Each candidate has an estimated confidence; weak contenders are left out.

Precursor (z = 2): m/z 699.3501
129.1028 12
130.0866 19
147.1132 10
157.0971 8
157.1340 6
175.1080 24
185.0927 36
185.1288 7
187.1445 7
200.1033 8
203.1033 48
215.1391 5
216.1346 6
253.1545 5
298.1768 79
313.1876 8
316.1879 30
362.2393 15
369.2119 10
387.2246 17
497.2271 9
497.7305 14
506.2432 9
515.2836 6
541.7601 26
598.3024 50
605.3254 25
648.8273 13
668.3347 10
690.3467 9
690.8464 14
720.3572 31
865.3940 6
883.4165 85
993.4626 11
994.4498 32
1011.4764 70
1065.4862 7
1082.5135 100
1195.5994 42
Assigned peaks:
147.11 y1
362.24 y3
605.33 y5
720.36 y6
883.42 y7
1011.48 y8
506.24 y8²⁺
1082.51 y9
541.76 y9²⁺
1195.60 y10
598.30 y10²⁺
648.83 y11²⁺
203.10 b2
316.19 b3
387.22 b4
515.28 b5
129.10 y1-H2O
130.09 y1-NH3
993.46 y8-H2O
994.45 y8-NH3
497.73 y8-NH3²⁺
1065.49 y9-NH3
185.09 b2-H2O
298.18 b3-H2O
369.21 b4-H2O
175.11 a2
690.35 precursor-H2O²⁺
157.13 internal LA-CO
185.13 internal LA
187.14 internal TL-CO
200.10 internal AQ
215.14 internal TL
216.13 internal SK
313.19 internal LAQ
690.85 precursor-H2O²⁺ 13C
Peptide candidates:
#1 TTLAQYDNESKK [high]
Modifications: none
Molecular formula: C59H96N16O23
Calculated mass: 1396.6834 Da
Precursor mass error: +1.6 ppm
Matched intensity: 96%
Protein: Cytoplasmic tyrosine-protein kinase BMX (BMX, P51813)
Organism: Homo sapiens
Observed mass: 1396.686 Da
Order taken from the database: N8-E9, S10-K11

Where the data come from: The sample originates from Homo sapiens. Note that fragmentation was by HCD.